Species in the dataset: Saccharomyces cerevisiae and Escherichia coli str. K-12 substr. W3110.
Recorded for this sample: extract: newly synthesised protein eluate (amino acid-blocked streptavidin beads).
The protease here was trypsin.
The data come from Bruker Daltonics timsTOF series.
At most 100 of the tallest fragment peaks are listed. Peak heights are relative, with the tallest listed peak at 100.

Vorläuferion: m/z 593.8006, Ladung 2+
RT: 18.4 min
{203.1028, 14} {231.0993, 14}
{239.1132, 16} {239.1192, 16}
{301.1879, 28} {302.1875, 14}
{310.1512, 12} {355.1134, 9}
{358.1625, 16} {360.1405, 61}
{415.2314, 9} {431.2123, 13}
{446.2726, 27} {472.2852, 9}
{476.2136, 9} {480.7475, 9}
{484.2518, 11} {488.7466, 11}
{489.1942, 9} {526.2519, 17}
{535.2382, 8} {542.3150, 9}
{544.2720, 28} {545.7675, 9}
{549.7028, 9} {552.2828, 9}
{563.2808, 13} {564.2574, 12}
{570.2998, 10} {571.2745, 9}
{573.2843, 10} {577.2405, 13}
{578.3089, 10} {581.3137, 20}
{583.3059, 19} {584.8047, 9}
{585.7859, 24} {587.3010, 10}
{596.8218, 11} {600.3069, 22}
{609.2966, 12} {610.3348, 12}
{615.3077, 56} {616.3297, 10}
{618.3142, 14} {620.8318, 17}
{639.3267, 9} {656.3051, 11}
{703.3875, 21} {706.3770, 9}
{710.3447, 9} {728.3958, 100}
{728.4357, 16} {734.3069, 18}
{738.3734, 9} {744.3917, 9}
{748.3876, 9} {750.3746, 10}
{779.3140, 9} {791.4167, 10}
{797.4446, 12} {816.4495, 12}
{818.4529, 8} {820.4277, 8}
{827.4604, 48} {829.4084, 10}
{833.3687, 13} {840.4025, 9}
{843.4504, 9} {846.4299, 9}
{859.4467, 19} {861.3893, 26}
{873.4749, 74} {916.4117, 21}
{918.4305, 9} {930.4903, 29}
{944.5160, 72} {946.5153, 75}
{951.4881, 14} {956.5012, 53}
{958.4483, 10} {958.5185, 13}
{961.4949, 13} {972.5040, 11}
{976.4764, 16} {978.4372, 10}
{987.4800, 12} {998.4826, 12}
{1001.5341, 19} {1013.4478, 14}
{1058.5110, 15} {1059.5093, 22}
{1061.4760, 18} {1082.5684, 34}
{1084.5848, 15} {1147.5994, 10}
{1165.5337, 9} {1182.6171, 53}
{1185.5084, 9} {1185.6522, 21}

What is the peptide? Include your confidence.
{"TEEVIAENPGK": 0.99}

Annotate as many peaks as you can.
ion	m/z
a2	203.1028
b2	231.0993
y3	301.1879
internal EEV	358.1625
b3	360.1405
y4	415.2314
y5	544.2720
precursor-H2O++	584.8047
y6	615.3077
y7	728.3958
y8	827.4604
y9	956.5012

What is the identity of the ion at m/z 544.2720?
The ion at m/z 544.2720 is y5, corresponding to the last 5 residues (ENPGK), charge 1+.